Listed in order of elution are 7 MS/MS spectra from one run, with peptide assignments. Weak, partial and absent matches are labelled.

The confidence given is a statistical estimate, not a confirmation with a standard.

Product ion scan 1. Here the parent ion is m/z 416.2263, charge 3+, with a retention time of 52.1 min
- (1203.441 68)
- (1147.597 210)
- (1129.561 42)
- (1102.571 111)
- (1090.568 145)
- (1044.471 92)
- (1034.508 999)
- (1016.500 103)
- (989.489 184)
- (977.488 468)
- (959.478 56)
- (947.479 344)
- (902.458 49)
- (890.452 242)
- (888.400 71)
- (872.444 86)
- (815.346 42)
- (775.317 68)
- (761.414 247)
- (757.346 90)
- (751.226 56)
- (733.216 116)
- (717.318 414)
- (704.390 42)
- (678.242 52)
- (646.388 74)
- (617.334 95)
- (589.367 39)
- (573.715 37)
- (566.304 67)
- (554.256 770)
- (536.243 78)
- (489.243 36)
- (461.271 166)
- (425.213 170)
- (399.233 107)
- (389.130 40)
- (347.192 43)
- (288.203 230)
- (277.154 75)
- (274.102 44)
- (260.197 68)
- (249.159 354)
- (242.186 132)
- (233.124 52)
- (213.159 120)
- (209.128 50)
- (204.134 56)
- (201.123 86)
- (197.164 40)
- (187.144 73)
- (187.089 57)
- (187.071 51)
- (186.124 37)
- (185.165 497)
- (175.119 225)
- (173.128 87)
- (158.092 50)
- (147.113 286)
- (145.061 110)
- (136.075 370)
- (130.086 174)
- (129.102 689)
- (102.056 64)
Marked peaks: 1034.51 [y9]; 129.10 [y1-H2O]; 185.17 [a2]; 947.48 [y8]; 147.11 [y1]; 761.41 [y6]; 890.45 [y7]; 1147.60 [y10]; 130.09 [y1-NH3]; 461.27 [y4]; 242.19 [y2-H2O]; 213.16 [b2]; 1016.50 [y9-H2O]; 872.44 [y7-H2O]; 646.39 [y5]; 260.20 [y2]; 102.06 [Imm-E]; 274.10 [internal SGE]; 389.13 [internal SGED]
Candidates:
#1 VLSGEDK[+57.0215]SNIK (confidence 45%)
#2 VLSGED[+57.0215]KSNIK (confidence 25%)
Too few site-determining ions to place the modification firmly.

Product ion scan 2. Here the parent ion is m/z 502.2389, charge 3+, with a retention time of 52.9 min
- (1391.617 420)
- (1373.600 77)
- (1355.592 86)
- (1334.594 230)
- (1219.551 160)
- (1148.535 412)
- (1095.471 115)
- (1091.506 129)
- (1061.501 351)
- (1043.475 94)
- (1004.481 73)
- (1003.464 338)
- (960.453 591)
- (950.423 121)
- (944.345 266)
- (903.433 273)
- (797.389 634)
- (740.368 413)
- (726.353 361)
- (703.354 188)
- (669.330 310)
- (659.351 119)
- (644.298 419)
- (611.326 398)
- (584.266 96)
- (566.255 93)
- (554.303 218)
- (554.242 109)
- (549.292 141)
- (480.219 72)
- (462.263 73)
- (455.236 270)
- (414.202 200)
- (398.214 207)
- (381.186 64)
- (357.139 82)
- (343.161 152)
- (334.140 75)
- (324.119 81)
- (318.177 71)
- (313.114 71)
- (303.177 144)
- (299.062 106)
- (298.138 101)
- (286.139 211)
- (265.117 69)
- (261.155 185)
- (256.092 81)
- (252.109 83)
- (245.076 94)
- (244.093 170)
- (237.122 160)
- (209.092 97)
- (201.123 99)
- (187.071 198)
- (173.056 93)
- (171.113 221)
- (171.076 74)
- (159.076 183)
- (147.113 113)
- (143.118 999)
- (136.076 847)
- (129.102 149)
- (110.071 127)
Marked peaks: 143.12 [a1]; 136.08 [Imm-Y]; 740.37 [y7]; 669.33 [y6]; 903.43 [y8]; 1334.59 [y13]; 171.11 [b1]; 554.30 [y5]; 398.21 [y3]; 414.20 [b4]; 261.16 [y2]; 244.09 [internal GDA]; 343.16 [b3]; 129.10 [y1-H2O]; 1091.51 [y10]; 110.07 [Imm-H]; 147.11 [y1]; 584.27 [b6-H2O]; 1004.48 [y9]; 381.19 [y3-NH3]
Candidates:
#1 [+57.0215]-LGDASTYADGVHNK (confidence 50%)
#2 LGD[+57.0215]ASTYADGVHNK (confidence 15%)
#3 LGDASTYADGVH[+57.0215]NK (confidence 10%)
Too few site-determining ions to place the modification firmly.

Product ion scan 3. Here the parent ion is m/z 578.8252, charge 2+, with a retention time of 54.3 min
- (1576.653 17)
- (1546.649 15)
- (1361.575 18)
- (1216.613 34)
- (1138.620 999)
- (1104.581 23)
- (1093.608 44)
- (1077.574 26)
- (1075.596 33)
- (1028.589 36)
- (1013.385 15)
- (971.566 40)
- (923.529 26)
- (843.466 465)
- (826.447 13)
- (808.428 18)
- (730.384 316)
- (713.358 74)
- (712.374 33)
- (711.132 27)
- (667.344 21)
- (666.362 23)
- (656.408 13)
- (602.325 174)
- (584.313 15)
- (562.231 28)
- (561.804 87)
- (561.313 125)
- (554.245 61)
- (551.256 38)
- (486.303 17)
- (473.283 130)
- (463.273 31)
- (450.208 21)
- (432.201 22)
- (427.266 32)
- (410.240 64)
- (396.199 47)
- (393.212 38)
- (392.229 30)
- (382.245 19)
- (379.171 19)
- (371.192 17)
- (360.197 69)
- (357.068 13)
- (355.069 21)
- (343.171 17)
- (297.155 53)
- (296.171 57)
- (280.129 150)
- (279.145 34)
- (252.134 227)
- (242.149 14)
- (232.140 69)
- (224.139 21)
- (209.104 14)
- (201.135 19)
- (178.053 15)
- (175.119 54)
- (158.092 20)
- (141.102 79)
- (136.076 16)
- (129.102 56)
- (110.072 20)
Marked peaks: 843.47 [y7]; 730.38 [y6]; 602.33 [y5]; 473.28 [y4]; 713.36 [y6-NH3]; 360.20 [y3]; 232.14 [y2]; 410.24 [b3-NH3]; 296.17 [b2-H2O]; 175.12 [y1]; 297.16 [b2-NH3]; 971.57 [y8]; 712.37 [y6-H2O]; 427.27 [b3]; 666.36 [b5-H2O]; 667.34 [b5-NH3]; 158.09 [a1]; 343.17 [y3-NH3]; 371.19 [internal LQE]; 584.31 [y5-H2O]; 826.45 [y7-NH3]
Candidates:
#1 [+57.0215]-QKLQELQGR (confidence 70%)

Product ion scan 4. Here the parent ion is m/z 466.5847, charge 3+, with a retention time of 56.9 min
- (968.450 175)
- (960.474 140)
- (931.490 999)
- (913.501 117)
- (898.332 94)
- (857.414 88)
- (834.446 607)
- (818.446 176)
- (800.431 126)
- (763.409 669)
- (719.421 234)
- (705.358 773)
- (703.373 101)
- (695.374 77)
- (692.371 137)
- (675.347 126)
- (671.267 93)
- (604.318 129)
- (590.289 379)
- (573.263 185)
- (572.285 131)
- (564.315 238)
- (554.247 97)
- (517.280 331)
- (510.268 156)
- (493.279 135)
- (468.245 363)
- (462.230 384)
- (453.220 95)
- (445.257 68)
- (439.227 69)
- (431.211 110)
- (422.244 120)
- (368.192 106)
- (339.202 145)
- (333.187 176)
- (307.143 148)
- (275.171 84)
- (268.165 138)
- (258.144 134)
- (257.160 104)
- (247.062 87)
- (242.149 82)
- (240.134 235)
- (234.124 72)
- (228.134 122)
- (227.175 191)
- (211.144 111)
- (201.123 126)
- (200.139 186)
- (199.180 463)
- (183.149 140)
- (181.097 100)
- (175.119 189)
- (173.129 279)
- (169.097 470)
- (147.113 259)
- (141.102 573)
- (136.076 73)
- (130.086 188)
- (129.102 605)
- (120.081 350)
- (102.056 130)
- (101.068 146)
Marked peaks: 129.10 [a1]; 462.23 [y4]; 590.29 [y5]; 175.12 [y1]; 200.14 [a2]; 573.26 [y5-NH3]; 333.19 [y3]; 960.47 [y9]; 102.06 [Imm-E]; 228.13 [b2]; 703.37 [y6]; 695.37 [b7]
Candidates:
#1 [+57.0215]-VAPLGAELQESAR (confidence 65%)

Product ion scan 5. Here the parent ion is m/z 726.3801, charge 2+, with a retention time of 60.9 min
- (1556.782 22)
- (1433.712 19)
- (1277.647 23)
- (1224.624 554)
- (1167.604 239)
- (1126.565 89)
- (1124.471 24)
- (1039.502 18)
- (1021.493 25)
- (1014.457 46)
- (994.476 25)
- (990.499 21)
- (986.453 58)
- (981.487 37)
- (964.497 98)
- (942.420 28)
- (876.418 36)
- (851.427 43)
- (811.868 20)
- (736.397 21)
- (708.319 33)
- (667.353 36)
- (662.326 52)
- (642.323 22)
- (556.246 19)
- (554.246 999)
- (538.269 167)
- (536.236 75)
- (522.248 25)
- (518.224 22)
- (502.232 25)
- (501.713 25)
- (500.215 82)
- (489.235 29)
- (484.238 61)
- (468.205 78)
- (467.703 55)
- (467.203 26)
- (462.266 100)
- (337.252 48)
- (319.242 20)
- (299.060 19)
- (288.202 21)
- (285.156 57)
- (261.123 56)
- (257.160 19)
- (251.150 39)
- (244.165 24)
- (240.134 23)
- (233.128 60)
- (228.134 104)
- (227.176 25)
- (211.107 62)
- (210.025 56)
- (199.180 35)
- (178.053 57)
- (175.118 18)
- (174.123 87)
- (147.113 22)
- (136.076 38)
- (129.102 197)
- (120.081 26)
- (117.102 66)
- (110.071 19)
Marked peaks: 1224.62 [y9]; 129.10 [y1-H2O]; 228.13 [b2]; 211.11 [b2-NH3]; 851.43 [y6]; 136.08 [Imm-Y]; 489.24 [internal PYLD]; 120.08 [Imm-F]; 147.11 [y1]; 736.40 [y5]
Candidates:
#1 VQPYLDEFQK[+57.0215]K (confidence 45%)
#2 VQPYLDE[+57.0215]FQKK (confidence 25%)
Too few site-determining ions to place the modification firmly.

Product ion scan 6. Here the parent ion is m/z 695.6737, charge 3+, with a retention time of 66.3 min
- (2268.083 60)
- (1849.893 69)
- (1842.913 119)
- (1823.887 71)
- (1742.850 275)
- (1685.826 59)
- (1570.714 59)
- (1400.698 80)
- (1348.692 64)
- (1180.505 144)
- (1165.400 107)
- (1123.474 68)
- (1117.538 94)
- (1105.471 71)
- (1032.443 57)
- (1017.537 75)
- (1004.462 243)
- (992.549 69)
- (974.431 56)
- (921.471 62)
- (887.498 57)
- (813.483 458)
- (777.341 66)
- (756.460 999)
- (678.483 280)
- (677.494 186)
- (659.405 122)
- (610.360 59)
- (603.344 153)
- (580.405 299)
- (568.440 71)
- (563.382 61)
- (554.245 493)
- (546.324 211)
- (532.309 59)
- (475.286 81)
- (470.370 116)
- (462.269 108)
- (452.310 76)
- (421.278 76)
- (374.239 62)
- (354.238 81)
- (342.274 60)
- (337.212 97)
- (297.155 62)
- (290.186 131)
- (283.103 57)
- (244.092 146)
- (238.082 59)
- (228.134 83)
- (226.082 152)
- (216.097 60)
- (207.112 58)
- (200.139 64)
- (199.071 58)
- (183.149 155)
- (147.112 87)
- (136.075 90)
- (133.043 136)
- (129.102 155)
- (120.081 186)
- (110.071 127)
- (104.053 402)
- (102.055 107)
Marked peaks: 756.46 [y7]; 104.05 [Imm-M]; 1742.85 [y15]; 546.32 [y5]; 129.10 [y1-H2O]; 226.08 [b2-H2O]; 244.09 [b2]; 1180.51 [b10-H2O]; 110.07 [Imm-H]; 659.41 [y6]; 102.06 [a1]; 147.11 [y1]; 475.29 [y4]; 1400.70 [y12]; 374.24 [y3]; 921.47 [y16²⁺]; 216.10 [a2]; 887.50 [y8]
Candidates:
#1 ENVDNLH[+57.0215]TSMMPLATNLK (confidence 45%)
#2 ENVDNLHTSM[+57.0215]MPLATNLK (confidence 20%)
Too few site-determining ions to place the modification firmly.

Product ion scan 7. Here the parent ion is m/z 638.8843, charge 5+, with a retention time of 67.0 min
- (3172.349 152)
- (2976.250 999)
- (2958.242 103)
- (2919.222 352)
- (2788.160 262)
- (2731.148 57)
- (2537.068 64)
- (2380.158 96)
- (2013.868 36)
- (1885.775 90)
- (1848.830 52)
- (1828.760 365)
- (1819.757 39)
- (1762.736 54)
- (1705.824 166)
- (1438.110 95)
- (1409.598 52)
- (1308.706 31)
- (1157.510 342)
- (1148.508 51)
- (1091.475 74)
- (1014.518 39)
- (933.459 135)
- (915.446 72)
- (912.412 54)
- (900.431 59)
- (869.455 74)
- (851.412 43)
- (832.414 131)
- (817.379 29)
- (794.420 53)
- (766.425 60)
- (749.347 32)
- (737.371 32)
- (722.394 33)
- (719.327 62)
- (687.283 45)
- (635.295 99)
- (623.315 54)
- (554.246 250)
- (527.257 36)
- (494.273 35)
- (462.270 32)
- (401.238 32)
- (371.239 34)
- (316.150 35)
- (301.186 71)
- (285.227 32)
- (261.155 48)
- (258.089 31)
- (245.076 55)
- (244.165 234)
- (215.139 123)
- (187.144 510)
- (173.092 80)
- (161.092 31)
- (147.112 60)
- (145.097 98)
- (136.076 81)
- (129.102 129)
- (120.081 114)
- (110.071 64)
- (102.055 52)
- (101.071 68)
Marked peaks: 2976.25 [y26]; 187.14 [a2]; 1828.76 [y15]; 1157.51 [y10]; 2788.16 [y24]; 244.17 [y2]; 129.10 [y1-H2O]; 215.14 [b2]; 120.08 [Imm-F]; 2958.24 [y26-H2O]; 1438.11 [y25²⁺]; 136.08 [Imm-Y]; 301.19 [y3]; 110.07 [Imm-H]; 2537.07 [y21]; 147.11 [y1]; 900.43 [y8]; 2731.15 [y23]; 102.06 [Imm-E]; 2013.87 [y17]; 737.37 [y7]; 258.09 [internal PC[+57.0215]]
Candidates:
#1 TLTSGGHAEH[+57.0215]EGKPYC[+57.0215]NHPC[+57.0215]YSAMFGPK (confidence 10%)
#2 TLTSGGHAEHEGKPYC[+57.0215]NH[+57.0215]PC[+57.0215]YSAMFGPK (confidence 10%)
#3 TLTSGGH[+57.0215]AEHEGKPYC[+57.0215]NHPC[+57.0215]YSAMFGPK (confidence 5%)
Too few site-determining ions to place the modification firmly.

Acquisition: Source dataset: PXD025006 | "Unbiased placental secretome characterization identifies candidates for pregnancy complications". Species sampled: Mus musculus. The digesting enzyme was trypsin. Spectrometer: Q Exactive.